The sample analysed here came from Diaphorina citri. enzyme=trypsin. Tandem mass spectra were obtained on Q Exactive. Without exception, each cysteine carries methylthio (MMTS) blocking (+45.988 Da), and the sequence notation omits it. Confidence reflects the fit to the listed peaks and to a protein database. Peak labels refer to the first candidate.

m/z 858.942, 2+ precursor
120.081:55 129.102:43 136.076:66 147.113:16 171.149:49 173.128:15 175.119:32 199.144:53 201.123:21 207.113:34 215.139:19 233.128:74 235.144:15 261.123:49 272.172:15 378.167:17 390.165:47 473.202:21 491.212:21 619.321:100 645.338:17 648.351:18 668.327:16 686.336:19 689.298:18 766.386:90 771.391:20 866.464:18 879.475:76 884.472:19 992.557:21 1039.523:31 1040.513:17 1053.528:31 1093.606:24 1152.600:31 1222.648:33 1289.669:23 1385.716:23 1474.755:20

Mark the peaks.
120.08 -> imm(F); 136.08 -> imm(Y); 175.12 -> y1; 207.11 -> a2; 215.14 -> internal TL; 233.13 -> internal PY-CO; 261.12 -> internal PY; 272.17 -> y2; 390.17 -> internal PYE; 491.21 -> internal PYET; 619.32 -> y5; 766.39 -> y6; 879.48 -> y7; 992.56 -> y8; 1093.61 -> y9; 1222.65 -> y10; 1385.72 -> y11

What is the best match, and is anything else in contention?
{"SFPYETLLFPYSPR": "fairly high"}

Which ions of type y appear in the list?
y1, y2, y5, y6, y7, y8, y9, y10 and y11.

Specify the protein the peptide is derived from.
Uncharacterized protein LOC103520858 (LOC103520858, A0A1S3DLW1), residues 2800 to 2813; number of other genes with the same peptide: 3.